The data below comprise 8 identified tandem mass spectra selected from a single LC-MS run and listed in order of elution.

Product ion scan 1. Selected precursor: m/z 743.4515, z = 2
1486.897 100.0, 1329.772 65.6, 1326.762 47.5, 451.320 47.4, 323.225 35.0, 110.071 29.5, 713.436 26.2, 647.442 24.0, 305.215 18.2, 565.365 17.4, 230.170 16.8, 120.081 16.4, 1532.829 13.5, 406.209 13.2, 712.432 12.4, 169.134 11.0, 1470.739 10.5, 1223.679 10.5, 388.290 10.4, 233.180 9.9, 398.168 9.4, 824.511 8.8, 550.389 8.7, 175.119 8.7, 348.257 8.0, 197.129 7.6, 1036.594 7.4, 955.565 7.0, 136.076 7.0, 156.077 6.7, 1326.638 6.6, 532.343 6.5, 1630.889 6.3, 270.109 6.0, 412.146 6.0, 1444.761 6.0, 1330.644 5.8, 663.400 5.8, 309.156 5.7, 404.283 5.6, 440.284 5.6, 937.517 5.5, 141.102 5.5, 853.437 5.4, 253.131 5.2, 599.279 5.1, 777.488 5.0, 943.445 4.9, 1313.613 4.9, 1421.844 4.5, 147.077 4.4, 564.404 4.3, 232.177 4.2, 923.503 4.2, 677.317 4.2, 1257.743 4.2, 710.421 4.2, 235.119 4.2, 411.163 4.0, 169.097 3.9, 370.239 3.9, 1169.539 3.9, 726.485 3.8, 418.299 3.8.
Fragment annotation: 305.22 [tag ion], 451.32 [y1], 550.39 [y2], 663.40 [b4], 710.42 [y3]
Peptide candidates: {"(tmtpro)-GTSLLC(cam)VK(tmtpro)": "fairly high, 90%"}
Molecular formula: C53[13C]14H118N12[15N]4O18S
Theoretical neutral mass: 1484.8882 Da
Backbone bonds with an ion: 4 of 7
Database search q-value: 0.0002
Organism: Rattus norvegicus
Stretches of unproven order: G1-L4

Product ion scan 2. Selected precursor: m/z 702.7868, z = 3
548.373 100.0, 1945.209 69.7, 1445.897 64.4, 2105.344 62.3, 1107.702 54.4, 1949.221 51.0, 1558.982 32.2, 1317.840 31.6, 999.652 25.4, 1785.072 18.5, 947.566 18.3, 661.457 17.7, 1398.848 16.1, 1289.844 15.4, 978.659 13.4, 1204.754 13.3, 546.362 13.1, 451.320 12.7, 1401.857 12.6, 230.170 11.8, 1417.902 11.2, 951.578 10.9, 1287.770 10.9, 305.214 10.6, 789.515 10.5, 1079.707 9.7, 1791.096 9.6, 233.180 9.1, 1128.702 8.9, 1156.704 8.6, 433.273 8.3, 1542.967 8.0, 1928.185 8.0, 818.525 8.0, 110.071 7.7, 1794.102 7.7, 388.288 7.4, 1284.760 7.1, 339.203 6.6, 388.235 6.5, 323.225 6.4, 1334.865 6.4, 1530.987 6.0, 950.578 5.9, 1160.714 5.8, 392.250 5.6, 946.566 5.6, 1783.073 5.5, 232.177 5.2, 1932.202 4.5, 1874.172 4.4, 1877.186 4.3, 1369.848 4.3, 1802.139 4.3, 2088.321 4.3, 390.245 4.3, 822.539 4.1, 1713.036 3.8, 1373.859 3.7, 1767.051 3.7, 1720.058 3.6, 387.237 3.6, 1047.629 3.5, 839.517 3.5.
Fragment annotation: 305.21 [tag ion], 339.20 [internal-PIQ], 433.27 [b2], 451.32 [y1], 546.36 [b3], 548.37 [y2], 661.46 [y3], 789.52 [y4], 978.66 [b4], 999.65 [y6], 1079.71 [a5], 1107.70 [b5], 1128.70 [y7], 1204.75 [b6], 1289.84 [a7], 1317.84 [b7], 1417.90 [a8], 1445.90 [b8], 1530.99 [a9], 1558.98 [b9]
Peptide candidates: {"(tmtpro)-GALK(tmtpro)EPIQLPK(tmtpro)": "high, 99%"}
Molecular formula: C79[13C]21H171N17[15N]6O24
Theoretical neutral mass: 2105.3394 Da
Backbone bonds with an ion: 9 of 10
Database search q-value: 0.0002
Organism: Rattus norvegicus
Stretches of unproven order: G1-A2

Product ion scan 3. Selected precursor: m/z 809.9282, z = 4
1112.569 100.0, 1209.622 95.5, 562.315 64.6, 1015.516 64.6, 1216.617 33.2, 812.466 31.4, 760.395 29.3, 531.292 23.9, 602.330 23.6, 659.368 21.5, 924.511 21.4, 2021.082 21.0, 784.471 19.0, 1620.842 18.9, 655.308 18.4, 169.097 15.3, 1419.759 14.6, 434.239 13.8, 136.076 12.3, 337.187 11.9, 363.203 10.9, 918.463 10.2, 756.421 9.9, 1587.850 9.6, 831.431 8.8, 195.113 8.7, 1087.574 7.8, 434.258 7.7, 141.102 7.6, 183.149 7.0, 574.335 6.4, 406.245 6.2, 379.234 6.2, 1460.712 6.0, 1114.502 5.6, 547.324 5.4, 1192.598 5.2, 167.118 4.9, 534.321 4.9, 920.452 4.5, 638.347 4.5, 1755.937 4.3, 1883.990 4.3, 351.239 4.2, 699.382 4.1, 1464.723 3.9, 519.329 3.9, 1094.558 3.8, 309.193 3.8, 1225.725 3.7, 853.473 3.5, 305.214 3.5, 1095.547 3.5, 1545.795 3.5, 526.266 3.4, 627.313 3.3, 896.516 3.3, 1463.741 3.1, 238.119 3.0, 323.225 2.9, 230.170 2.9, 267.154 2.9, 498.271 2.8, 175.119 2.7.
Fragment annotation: 136.08 [imm Y], 141.10 [internal-PA-CO], 167.12 [internal-PP-CO], 169.10 [internal-PA], 175.12 [y1], 195.11 [internal-PP], 305.21 [tag ion], 337.19 [internal-PAPA], 363.20 [internal-PPPA], 379.23 [internal-PAPL], 434.24 [internal-PPAPA], 434.26 [b1], 526.27 [internal-PPPAY], 531.29 [internal-PPAPAP], 534.32 [a2], 547.32 [internal-PAPAPL], 562.32 [b2], 655.31 [internal-PPPAYE], 659.37 [b3], 756.42 [b4], 760.40 [y7], 831.43 [y8], 853.47 [b5], 896.52 [a6], 918.46 [y9], 924.51 [b6], 1015.52 [y10], 1087.57 [b7], 1094.56 [y11-H2O], 1095.55 [y11-NH3], 1112.57 [y11], 1209.62 [y12], 1216.62 [b8], 1419.76 [y14], 1463.74 [b11-H2O], 1464.72 [b11-NH3], 1587.85 [y16], 1755.94 [y18], 2021.08 [y21]
Peptide candidates: {"(tmtpro)-EQPPPAYEPPAPAPAPLPPPSAPSVQSSR": "high, 99%"}
Molecular formula: C141[13C]7H227N35[15N]2O44
Theoretical neutral mass: 3235.6838 Da
Backbone bonds with an ion: 18 of 28
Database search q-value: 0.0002
Organism: Rattus norvegicus
Stretches of unproven order: P9-A11, P12-A13, P14-A15, P16-L17, P23-S28

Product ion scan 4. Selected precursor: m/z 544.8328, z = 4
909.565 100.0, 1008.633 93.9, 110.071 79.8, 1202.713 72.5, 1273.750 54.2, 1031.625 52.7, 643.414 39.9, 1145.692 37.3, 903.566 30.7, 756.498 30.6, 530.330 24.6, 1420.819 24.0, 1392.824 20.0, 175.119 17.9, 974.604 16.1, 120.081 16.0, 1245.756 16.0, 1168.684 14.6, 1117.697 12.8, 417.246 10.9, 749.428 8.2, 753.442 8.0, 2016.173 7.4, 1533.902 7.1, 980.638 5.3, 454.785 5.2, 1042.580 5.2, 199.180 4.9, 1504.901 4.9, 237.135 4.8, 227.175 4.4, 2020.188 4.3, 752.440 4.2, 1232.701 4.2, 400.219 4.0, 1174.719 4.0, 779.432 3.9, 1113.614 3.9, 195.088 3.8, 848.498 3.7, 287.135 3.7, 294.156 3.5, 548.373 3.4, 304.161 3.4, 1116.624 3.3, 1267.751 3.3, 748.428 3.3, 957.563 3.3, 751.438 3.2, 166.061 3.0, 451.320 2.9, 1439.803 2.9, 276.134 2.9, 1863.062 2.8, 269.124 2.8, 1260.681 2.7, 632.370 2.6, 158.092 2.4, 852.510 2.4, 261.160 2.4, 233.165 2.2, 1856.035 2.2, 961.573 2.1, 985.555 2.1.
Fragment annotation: 110.07 [imm H], 120.08 [imm F], 158.09 [y1-NH3], 175.12 [y1], 195.09 [internal-HG], 199.18 [internal-LL-CO], 227.18 [internal-LL], 233.17 [internal-FL-CO], 237.14 [internal-VH], 261.16 [internal-FL], 276.13 [internal-GAF], 287.14 [y2-NH3], 294.16 [internal-VHG], 304.16 [y2], 400.22 [y3-NH3], 417.25 [y3], 530.33 [y4], 643.41 [y5], 756.50 [y6], 903.57 [y7], 909.57 [b3], 974.60 [y8], 980.64 [a4], 1008.63 [b4], 1031.63 [y9], 1117.70 [a5], 1145.69 [b5], 1168.68 [y10], 1174.72 [a6], 1202.71 [b6], 1245.76 [a7], 1267.75 [y11], 1273.75 [b7], 1392.82 [a8], 1420.82 [b8], 1439.80 [y13], 1533.90 [b9]
Peptide candidates: {"(tmtpro)-K(tmtpro)GDVHGAFLLLLER": "high, 99%"}
Molecular formula: C88[13C]14H168N22[15N]4O25
Theoretical neutral mass: 2175.3025 Da
Backbone bonds with an ion: 12 of 13
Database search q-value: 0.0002
Stretches of unproven order: G2-D3

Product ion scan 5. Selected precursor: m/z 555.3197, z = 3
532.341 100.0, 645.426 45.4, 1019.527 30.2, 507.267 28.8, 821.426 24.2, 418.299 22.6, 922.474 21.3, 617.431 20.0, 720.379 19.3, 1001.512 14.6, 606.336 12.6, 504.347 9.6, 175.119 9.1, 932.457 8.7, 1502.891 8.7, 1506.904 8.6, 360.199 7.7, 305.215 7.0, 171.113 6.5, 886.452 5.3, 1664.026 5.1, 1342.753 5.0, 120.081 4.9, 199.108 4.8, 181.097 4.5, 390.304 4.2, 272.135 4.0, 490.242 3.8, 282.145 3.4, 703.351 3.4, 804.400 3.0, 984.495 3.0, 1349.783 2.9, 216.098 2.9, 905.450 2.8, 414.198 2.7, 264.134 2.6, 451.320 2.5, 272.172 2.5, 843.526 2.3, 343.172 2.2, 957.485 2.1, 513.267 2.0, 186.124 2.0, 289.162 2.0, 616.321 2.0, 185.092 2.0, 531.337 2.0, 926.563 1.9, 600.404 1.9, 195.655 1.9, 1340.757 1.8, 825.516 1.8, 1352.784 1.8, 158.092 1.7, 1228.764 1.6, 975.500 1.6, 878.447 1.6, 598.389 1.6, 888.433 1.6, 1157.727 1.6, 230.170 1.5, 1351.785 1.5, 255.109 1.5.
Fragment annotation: 120.08 [imm F], 158.09 [y1-NH3], 171.11 [internal-PT-CO], 175.12 [y1], 181.10 [internal-PT-H2O], 199.11 [internal-PT], 216.10 [internal-TN], 272.14 [y2-NH3], 289.16 [y2], 305.22 [tag ion], 343.17 [y3-NH3], 360.20 [y3], 390.30 [a1], 414.20 [internal-PTTN], 418.30 [b1], 490.24 [y4-NH3], 504.35 [a2], 507.27 [y4], 513.27 [internal-PTTNV], 532.34 [b2], 606.34 [y5], 617.43 [a3], 645.43 [b3], 703.35 [y6-NH3], 720.38 [y6], 804.40 [y7-NH3], 821.43 [y7], 825.52 [b5-H2O], 843.53 [b5], 905.45 [y8-NH3], 922.47 [y8], 926.56 [b6-H2O], 1001.51 [y9-H2O], 1019.53 [y9]
Peptide candidates: {"(tmtpro)-LNIPTTNVFANR": "high, 99%"}
Molecular formula: C68[13C]7H123N19[15N]2O21
Theoretical neutral mass: 1662.9378 Da
Backbone bonds with an ion: 11 of 11
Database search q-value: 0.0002
Organism: Rattus norvegicus
Stretches of unproven order: none

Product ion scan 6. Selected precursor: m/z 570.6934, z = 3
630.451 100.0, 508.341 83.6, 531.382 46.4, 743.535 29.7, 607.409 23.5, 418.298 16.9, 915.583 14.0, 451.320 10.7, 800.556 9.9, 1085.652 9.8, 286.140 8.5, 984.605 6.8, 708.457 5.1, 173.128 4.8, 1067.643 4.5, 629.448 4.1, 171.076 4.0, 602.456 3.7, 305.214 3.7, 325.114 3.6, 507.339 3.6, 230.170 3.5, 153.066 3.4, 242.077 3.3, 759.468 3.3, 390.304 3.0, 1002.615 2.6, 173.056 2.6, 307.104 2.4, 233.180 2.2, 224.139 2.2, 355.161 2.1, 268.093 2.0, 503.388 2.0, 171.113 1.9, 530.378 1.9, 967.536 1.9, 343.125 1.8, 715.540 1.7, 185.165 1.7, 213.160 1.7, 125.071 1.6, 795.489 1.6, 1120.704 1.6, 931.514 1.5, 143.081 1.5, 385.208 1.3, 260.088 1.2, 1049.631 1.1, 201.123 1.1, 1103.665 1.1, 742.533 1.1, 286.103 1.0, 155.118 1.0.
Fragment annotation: 171.11 [internal-IG], 173.06 [internal-GD], 173.13 [internal-TV-CO], 185.17 [internal-IV-CO], 201.12 [internal-TV], 213.16 [internal-IV], 242.08 [internal-GDS-H2O], 260.09 [internal-GDS], 286.14 [internal-IGD], 305.21 [tag ion], 385.21 [internal-VIGD], 390.30 [a1], 418.30 [b1], 451.32 [y1], 503.39 [a2], 508.34 [y2], 531.38 [b2], 602.46 [a3], 607.41 [y3], 630.45 [b3], 708.46 [y4], 715.54 [a4], 743.54 [b4], 795.49 [y5], 800.56 [b5], 915.58 [b6], 967.54 [y7], 984.61 [b7-H2O], 1002.62 [b7], 1085.65 [b8-H2O], 1103.67 [b8]
Peptide candidates: {"(tmtpro)-LIVIGDSTVGK(tmtpro)": "high, 99%"}
Molecular formula: C65[13C]14H138N14[15N]4O22
Theoretical neutral mass: 1709.0584 Da
Backbone bonds with an ion: 10 of 10
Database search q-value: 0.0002
Organism: Rattus norvegicus
Stretches of unproven order: none

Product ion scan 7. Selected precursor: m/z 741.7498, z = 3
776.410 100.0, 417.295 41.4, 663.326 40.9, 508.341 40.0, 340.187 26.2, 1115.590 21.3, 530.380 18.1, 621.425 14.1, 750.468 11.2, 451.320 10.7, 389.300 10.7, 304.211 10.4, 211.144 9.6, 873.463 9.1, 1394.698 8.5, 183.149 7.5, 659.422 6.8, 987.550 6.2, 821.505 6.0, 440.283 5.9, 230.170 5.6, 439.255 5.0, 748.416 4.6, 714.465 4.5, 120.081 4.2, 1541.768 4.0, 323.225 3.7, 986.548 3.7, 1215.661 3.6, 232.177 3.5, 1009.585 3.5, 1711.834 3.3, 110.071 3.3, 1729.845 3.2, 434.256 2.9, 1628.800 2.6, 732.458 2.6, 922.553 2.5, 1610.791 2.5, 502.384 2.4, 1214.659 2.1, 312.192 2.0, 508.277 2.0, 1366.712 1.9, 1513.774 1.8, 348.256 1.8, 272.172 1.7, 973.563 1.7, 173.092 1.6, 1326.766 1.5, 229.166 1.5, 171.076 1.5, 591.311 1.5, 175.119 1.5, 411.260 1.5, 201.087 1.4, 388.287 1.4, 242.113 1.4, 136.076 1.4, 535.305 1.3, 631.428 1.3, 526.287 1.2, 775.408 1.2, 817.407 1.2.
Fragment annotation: 173.09 [internal-TA], 183.15 [internal-IP-CO], 201.09 [internal-AE], 211.14 [internal-IP], 340.19 [internal-PLE], 411.26 [y5++], 434.26 [b1], 439.26 [internal-DIPL], 451.32 [y1], 508.34 [y2], 526.29 [internal-PLEVS], 621.43 [y3], 663.33 [b3], 732.46 [y4-H2O], 748.42 [a4], 750.47 [y4], 776.41 [b4], 821.51 [y5], 873.46 [b5], 922.55 [y6], 986.55 [b6], 1009.59 [y7], 1115.59 [b7], 1214.66 [b8]
Peptide candidates: {"(tmtpro)-ENDIPLEVSTAELGK(tmtpro)": "high, 99%"}
Molecular formula: C85[13C]14H165N19[15N]4O33
Theoretical neutral mass: 2222.2291 Da
Backbone bonds with an ion: 13 of 14
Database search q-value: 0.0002
Organism: Rattus norvegicus
Stretches of unproven order: N2-D3

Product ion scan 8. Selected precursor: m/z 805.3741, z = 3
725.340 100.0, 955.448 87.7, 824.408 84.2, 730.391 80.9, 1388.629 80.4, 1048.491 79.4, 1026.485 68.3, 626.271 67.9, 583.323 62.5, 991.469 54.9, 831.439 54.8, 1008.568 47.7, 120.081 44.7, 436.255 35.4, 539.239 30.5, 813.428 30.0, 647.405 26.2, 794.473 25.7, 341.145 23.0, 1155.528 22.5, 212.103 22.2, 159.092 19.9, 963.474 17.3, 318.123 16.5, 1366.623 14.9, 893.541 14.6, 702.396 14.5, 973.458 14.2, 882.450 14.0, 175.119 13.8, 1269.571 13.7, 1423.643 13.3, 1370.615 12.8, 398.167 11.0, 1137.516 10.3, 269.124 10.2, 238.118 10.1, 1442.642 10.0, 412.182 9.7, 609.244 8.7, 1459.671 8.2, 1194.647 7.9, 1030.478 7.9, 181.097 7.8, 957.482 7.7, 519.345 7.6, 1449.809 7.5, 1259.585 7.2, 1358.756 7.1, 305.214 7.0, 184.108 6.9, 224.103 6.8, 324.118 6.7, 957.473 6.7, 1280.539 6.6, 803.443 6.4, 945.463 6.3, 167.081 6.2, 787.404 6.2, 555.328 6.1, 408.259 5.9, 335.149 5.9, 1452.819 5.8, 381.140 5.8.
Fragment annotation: 120.08 [imm F], 175.12 [y1], 184.11 [internal-PN-CO], 212.10 [internal-PN], 269.12 [internal-GPN], 305.21 [tag ion], 318.12 [y2-NH3], 335.15 [y2], 341.15 [internal-PNE], 398.17 [internal-GPNE], 408.26 [a1], 412.18 [internal-PNEA], 436.26 [b1], 539.24 [y4], 555.33 [a2], 583.32 [b2], 609.24 [y5-NH3], 626.27 [y5], 702.40 [a3], 725.34 [y6], 730.39 [b3], 803.44 [a4], 813.43 [b4-H2O], 824.41 [y7], 831.44 [b4], 955.45 [y8], 963.47 [a5], 973.46 [b5-H2O], 991.47 [b5], 1026.49 [y9], 1030.48 [b6-H2O], 1048.49 [b6], 1137.52 [y10-H2O], 1155.53 [y10], 1259.59 [b8], 1269.57 [y11], 1366.62 [y12], 1370.62 [b9-H2O], 1388.63 [b9], 1423.64 [y13], 1442.64 [b10-NH3], 1459.67 [b10]
Peptide candidates: {"(tmtpro)-MFFTC(cam)GPNEAMVVSGFC(cam)R": "high, 99%"}
Molecular formula: C99[13C]7H161N25[15N]2O29S4
Theoretical neutral mass: 2413.1012 Da
Backbone bonds with an ion: 16 of 17
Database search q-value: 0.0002
Stretches of unproven order: G15-F16

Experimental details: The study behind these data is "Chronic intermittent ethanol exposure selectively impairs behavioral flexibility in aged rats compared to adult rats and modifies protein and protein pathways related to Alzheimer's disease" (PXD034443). Biological source: Rattus norvegicus. Experimental condition: material: hippocampus; time: aged (70 weeks old at start); tmt mix: ethanol gavage and water gavage rats; fraction: 16. Digested with trypsin. MS used: Q Exactive HF.